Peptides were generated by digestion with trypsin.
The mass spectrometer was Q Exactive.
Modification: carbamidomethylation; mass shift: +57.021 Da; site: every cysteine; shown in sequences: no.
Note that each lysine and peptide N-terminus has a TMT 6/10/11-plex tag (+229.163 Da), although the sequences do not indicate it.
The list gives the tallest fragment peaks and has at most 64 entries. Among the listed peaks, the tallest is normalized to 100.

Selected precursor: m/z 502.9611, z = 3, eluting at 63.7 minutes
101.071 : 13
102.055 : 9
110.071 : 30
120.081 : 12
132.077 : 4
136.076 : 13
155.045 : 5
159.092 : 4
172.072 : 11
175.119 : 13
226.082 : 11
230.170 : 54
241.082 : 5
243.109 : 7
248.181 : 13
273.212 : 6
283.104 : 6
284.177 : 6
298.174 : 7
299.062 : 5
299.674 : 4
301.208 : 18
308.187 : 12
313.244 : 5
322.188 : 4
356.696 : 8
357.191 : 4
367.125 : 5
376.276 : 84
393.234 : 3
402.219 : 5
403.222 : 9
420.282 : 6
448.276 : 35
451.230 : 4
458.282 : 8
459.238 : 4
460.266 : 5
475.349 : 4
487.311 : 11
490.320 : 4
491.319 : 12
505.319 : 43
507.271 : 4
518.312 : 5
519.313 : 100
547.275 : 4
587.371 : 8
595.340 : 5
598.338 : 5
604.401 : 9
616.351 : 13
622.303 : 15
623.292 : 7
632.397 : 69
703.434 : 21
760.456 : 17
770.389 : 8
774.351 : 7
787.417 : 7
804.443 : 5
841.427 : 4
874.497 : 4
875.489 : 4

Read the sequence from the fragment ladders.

The precursor's neutral mass is 1505.861 Da, given m/z 502.9611 and charge 3+.

y series | from C-terminus | start H2O + H+ (19.018):
y1 376.276: +357.258 = K(+229.16)
y2 505.319: +129.043 = E
y? 804.443: +299.124 = a gap that this step does not resolve
MH+ - last y ion: 702.43 = a gap that this step does not resolve

The b ladder begins at 1.007 (a proton) and is read from the N-terminus:
b1 301.208: +300.201 = A with the terminal +229.16
b2 448.276: +147.068 = F
b3 519.313: +71.037 = A
b4 632.397: +113.084 = L/I
b5 703.434: +71.037 = A
b6 760.456: +57.022 = G
b7 874.497: +114.041 = N
Final b -> MH+ less water: 614.36 = a gap that this step does not resolve

Joining the ladders at b 874.497 and y 505.319: 128.06 = Q

For the matched peptide, AFALAGNQEK, the calculated mass is 1505.861 Da. Note that the steps do not separate L from I.

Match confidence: 99%
Explained peaks: {"b3+": 519.313, "y1+": 376.276, "b4+": 632.397, "tag ion": 230.170, "y2+": 505.319, "b2+": 448.276, "b5+": 703.434, "b1+": 301.208, "b6+": 760.456, "y3-NH3+": 616.351, "imm Q": 101.071, "y3-H2O++": 308.187, "imm F": 120.081, "a3+": 491.319, "y2-H2O+": 487.311, "internal GN": 172.072, "a4+": 604.401, "imm E": 102.055, "y5-NH3+": 787.417, "internal NQ": 243.109, "a2+": 420.282, "a1+": 273.212, "y5+": 804.443, "b7+": 874.497}